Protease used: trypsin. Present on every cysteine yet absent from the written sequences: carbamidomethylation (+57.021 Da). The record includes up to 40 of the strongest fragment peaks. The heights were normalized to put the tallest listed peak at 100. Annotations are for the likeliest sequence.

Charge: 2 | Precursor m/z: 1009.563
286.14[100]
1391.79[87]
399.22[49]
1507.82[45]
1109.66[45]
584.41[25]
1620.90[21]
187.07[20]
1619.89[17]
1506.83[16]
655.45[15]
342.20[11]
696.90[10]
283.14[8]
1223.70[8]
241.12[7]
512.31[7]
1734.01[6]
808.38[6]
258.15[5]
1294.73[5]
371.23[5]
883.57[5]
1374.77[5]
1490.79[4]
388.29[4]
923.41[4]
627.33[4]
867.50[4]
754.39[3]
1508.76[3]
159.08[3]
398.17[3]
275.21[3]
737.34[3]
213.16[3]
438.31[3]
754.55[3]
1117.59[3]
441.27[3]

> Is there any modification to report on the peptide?
Modifications to report: none.

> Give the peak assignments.
275.21,y2 +KK
388.29,y3 +L
584.41,y5 +PV
655.45,y6 +A
883.57,y8 +EV
1109.66,y10 +PE
1223.70,y11 +N
1294.73,y12 +A
1391.79,y13 +P
1506.83,y14 +D
1619.89,y15 +I
187.07,b2 +DA
286.14,b3 +V
399.22,b4 +I
512.31,b5 +I
627.33,b6 +D
1374.77,y13-NH3
159.08,a2
258.15,a3
371.23,a4
213.16,internal VI
283.14,internal PAN
342.20,internal IID
398.17,internal DPAN
438.31,internal PVLK
441.27,internal VIID
1620.90,y15 isotope

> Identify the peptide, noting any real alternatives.
DAVIIDPANPEEVAPVLKK
Certainty: secure
Other contenders: none

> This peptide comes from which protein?
hydroxyacylglutathione hydrolase (SMACR_02597, A0A8S9A722), residues 52 to 70.